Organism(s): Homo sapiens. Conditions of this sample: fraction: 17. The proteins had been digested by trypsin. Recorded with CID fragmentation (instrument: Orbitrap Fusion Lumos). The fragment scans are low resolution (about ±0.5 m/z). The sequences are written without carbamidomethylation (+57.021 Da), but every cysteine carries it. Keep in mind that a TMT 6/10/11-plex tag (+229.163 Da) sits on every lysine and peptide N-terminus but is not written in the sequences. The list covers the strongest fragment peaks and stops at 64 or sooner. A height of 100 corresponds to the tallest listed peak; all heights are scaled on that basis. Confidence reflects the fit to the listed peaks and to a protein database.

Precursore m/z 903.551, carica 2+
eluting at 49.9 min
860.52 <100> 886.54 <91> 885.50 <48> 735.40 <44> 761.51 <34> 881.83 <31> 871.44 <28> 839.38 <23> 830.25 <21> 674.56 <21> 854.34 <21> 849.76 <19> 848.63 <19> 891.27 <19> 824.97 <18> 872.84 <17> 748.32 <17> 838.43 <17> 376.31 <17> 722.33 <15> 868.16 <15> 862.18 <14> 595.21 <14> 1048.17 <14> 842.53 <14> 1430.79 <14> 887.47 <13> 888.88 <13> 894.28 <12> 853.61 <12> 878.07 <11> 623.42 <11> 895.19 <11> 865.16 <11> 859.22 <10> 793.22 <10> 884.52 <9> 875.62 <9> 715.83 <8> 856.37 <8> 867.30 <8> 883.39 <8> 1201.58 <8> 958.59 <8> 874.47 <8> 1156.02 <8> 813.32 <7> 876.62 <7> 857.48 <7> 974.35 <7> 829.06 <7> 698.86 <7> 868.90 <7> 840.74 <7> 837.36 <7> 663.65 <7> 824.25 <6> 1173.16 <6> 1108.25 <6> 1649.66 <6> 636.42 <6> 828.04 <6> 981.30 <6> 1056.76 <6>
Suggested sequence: VVLSSQDKDK
Certainty: 0.90
Close rivals: none close
Modified residues: only the fixed ones; Molecular formula: C71[13C]12H143N16[15N]3O24; Calculated monoisotopic mass: 1805.0867 Da; Matched intensity: 6%; Bond coverage: 2 of 9; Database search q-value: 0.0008; Observed mass: 1805.087 Da
Ions assigned: y1 (376.31), y3 (848.63), b7 (958.59), b9 (1430.79)